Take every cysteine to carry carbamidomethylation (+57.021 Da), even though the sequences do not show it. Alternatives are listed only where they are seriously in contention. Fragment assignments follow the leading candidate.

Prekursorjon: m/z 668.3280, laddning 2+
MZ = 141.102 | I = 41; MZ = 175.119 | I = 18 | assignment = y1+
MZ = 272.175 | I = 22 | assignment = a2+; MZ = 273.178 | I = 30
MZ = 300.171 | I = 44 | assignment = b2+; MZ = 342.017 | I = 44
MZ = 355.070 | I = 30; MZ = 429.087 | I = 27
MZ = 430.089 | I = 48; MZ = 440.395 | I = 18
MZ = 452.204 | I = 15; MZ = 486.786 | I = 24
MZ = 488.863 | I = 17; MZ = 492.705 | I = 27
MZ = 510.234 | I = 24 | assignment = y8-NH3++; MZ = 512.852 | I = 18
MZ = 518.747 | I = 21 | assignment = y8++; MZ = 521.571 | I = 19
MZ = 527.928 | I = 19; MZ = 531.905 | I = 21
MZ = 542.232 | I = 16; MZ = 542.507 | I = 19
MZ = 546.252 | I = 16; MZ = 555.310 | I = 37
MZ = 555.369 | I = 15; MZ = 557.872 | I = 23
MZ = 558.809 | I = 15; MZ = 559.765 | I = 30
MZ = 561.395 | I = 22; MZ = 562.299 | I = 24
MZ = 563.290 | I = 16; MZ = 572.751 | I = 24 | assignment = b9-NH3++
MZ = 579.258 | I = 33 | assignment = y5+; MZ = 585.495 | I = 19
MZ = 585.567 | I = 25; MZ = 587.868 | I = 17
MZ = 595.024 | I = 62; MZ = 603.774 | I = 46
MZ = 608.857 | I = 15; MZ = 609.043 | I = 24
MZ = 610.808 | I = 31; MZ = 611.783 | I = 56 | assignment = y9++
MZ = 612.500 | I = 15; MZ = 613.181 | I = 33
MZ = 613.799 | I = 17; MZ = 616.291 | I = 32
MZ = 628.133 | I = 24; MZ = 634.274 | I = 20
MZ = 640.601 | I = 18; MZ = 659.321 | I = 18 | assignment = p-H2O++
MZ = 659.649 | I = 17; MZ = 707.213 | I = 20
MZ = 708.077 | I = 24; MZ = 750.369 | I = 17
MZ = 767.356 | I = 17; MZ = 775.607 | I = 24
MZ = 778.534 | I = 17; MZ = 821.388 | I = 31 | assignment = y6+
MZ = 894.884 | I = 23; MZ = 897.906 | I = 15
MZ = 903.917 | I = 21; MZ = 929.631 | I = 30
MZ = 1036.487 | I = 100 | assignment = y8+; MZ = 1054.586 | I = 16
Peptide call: IWSQK(+114.04)SGMER, probability 99%
Mods: a diglycine remnant of ubiquitin on K5 | Chemical formula: C56H90N18O18S | Precursor mass error: +1.0 ppm | Matched intensity: 24% | Bond coverage: 5 of 9 | Source protein: 4-trimethylaminobutyraldehyde dehydrogenase (ALDH9A1, P49189) | Position in protein: 64-73 | Observed mass: 1334.641 Da | Residues the ladder does not order: S3-Q4, S6-E9

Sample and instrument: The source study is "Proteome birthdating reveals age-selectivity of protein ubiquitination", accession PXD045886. Species of origin: Homo sapiens. Sample conditions: treatment: vehicle (DMSO). The sample was digested using trypsin. Fragmentation was carried out by HCD, with Orbitrap Fusion Lumos as the instrument.